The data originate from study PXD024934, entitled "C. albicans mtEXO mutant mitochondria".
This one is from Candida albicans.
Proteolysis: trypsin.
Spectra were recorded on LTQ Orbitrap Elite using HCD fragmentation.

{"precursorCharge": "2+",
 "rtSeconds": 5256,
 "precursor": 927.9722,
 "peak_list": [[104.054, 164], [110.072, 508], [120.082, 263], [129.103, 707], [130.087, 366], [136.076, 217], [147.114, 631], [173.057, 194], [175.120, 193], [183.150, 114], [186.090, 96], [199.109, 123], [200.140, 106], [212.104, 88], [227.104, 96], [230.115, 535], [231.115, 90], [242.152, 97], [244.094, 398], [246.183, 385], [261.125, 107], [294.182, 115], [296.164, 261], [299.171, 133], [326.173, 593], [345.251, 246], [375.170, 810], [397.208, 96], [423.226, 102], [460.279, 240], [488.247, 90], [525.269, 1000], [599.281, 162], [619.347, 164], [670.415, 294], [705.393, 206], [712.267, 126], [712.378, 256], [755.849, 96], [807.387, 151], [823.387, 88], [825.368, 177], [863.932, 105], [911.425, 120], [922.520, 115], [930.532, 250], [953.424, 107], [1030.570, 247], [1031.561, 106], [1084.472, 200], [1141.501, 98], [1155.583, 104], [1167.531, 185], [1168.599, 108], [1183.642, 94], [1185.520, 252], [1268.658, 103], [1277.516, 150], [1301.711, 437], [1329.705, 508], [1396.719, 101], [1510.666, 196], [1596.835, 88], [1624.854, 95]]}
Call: GAIGC[Carbamidomethyl]GATHGAMTPIDVVK (almost certain, 99%)
Modifications: carbamidomethylation on C5 | Calculated monoisotopic mass: 1853.9128 Da | Mass error: +9.2 ppm | Organism: Candida albicans | Cleavage: one end was not made by the enzyme
Fragment matches: 147.114 is y1, 246.183 is y2, 345.251 is y3, 460.279 is y4, 670.415 is y6, 1030.570 is y10, 1268.658 is y12, 1396.719 is y14, 807.387 is y16++, 863.932 is y17++, 242.152 is b3, 299.171 is b4, 825.368 is b9, 953.424 is b11, 1084.472 is b12, 1185.520 is b13, 1510.666 is b16, 755.849 is b16++, 129.103 is y1-H2O, 130.087 is y1-NH3, 212.104 is int. GAT-H2O, 230.115 is int. GAT, 326.173 is int. PID, 104.054 is immonium M, 110.072 is immonium H